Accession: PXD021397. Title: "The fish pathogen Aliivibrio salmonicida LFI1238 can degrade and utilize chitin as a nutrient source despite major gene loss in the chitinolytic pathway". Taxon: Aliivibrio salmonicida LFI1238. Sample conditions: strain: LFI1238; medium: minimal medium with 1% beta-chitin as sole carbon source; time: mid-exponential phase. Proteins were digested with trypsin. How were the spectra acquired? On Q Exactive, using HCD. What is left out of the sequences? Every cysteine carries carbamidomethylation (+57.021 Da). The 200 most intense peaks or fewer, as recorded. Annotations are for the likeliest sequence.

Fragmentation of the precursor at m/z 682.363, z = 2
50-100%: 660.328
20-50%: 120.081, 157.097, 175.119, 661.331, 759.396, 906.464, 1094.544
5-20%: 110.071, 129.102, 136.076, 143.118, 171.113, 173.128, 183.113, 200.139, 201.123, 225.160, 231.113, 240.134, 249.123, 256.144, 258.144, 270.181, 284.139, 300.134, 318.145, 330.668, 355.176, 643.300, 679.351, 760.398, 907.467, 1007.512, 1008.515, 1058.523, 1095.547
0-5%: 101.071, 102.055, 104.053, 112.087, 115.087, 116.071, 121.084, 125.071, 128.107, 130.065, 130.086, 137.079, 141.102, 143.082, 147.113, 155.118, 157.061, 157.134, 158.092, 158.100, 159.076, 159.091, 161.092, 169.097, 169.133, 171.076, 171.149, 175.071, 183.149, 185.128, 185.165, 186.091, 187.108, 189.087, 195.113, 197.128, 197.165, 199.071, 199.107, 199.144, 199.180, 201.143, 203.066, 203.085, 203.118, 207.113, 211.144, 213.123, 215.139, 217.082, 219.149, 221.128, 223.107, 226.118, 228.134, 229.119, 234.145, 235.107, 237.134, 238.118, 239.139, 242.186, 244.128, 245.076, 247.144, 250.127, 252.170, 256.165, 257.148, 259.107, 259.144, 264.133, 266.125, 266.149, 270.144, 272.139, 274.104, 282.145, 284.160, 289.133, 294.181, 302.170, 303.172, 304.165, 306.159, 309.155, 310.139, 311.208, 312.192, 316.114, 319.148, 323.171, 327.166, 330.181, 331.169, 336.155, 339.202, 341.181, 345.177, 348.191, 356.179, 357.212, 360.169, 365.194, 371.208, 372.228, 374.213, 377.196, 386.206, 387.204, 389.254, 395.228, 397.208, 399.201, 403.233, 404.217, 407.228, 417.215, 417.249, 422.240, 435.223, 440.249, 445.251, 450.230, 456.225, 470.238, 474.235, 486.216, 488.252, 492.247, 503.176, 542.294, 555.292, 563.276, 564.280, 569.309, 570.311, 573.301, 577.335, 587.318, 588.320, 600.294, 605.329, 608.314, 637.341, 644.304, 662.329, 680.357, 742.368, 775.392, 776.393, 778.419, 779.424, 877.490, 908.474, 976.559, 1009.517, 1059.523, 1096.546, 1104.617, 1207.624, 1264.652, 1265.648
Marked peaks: 175.119 y1 +R, 306.159 y2 +M, 377.196 y3 +A, 563.276 y4 +W, 660.328 y5 +P, 759.396 y6 +V, 906.464 y7 +F, 1007.512 y8 +T, 1094.544 y9 +S, 1207.624 y10 +L, 1264.652 y11 +G, 157.097 b2 +VG, 270.181 b3 +L, 357.212 b4 +S, 605.329 b6 +TF, 158.092 y1-NH3, 289.133 y2-NH3, 360.169 y3-NH3, 643.300 y5-NH3, 742.368 y6-NH3, 252.170 b3-H2O, 339.202 b4-H2O, 440.249 b5-H2O, 587.318 b6-H2O, 129.102 a2, 242.186 a3, 577.335 a6, 143.118 int(GL-CO), 161.092 int(ST-CO), 169.133 int(VP-CO), 171.076 int(ST-H2O), 171.113 int(GL), 173.128 int(LS-CO), 183.113 int(LS-H2O), 189.087 int(ST), 197.128 int(VP), 201.123 int(LS), 203.085 int(AM), 219.149 int(FV-CO), 221.128 int(TF-CO), 231.113 int(TF-H2O), 240.134 int(GLS-H2O), 247.144 int(FV), 249.123 int(TF), 256.144 int(PW-CO), 258.144 int(GLS), 284.139 int(PW), 284.160 int(LST-H2O), 302.170 int(LST), 318.145 int(STF-H2O), 330.181 int(TFV-H2O), 336.155 int(STF), 348.191 int(TFV), 355.176 int(PWA), 435.223 int(STFV), 486.216 int(PWAM), 104.053 imm. M, 112.087 imm. R-NH3, 120.081 imm. F, 159.091 imm. W, 121.084 imm. F isotope, 158.100 b2 isotope, 250.127 int(TF) isotope, 257.148 int(PW-CO) isotope, 319.148 int(STF-H2O) isotope, 356.179 int(PWA) isotope, 564.280 y4 isotope, 588.320 b6-H2O isotope, 644.304 y5-NH3 isotope, 661.331 y5 isotope, 662.329 y5 2nd isotope, 760.398 y6 isotope, 907.467 y7 isotope, 908.474 y7 2nd isotope, 1008.515 y8 isotope, 1009.517 y8 2nd isotope, 1095.547 y9 isotope, 1096.546 y9 2nd isotope, 1265.648 y11 isotope
Proposed peptides:
- VGLSTFVPWAMR - very strong
Modifications: none
Chemical formula: C64H98N16O15S
Monoisotopic mass: 1362.7118 Da
Share of listed intensity explained: 67%
Observed mass: 1362.711 Da
Order taken from the database: none